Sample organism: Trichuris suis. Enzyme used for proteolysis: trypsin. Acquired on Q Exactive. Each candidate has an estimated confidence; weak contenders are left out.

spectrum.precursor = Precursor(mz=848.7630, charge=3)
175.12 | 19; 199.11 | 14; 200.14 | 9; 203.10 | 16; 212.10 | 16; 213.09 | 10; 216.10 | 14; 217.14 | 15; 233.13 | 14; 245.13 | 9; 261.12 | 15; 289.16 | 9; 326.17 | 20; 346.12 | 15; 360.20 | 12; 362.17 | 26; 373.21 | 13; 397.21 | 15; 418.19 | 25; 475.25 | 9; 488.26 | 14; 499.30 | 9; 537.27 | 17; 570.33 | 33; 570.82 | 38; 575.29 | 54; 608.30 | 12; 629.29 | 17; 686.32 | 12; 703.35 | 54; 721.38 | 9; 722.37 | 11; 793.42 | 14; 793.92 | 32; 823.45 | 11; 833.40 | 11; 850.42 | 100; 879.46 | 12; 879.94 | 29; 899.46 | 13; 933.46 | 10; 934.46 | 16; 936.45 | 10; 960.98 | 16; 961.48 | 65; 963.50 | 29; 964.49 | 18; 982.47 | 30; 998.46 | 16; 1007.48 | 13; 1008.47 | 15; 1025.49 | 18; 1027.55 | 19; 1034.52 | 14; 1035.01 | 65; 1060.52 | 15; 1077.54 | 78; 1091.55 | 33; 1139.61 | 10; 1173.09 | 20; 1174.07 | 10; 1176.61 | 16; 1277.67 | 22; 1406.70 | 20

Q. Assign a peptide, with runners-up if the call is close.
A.
1. TTNTPNPLDAIETVNLFQSQANR, probability 99%

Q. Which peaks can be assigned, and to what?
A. 850.42 -> y7, 1077.54 -> y9, 575.29 -> y5, 703.35 -> y6, 963.50 -> y8, 418.19 -> b4, 1277.67 -> y11, 326.17 -> internal PLD, 1406.70 -> y12, 175.12 -> y1, 1025.49 -> b10, 629.29 -> b6, 537.27 -> internal PNPLD, 1176.61 -> y10, 203.10 -> b2, 212.10 -> internal PN, 1008.47 -> b10-NH3, 1060.52 -> y9-NH3, 397.21 -> internal PLDA, 488.26 -> y4, 199.11 -> internal TP, 216.10 -> internal TN, 1007.48 -> b10-H2O, 608.30 -> internal PNPLDA, 686.32 -> y6-NH3, 360.20 -> y3, 289.16 -> y2

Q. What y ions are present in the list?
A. y1, y2, y3, y4, y5, y6, y7, y8, y9, y10, y11 and y12.

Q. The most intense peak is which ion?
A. m/z 850.42 is due to y7, that is, the last 7 residues (FQSQANR), charge 1+.

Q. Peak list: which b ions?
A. b2, b4, b6 and b10.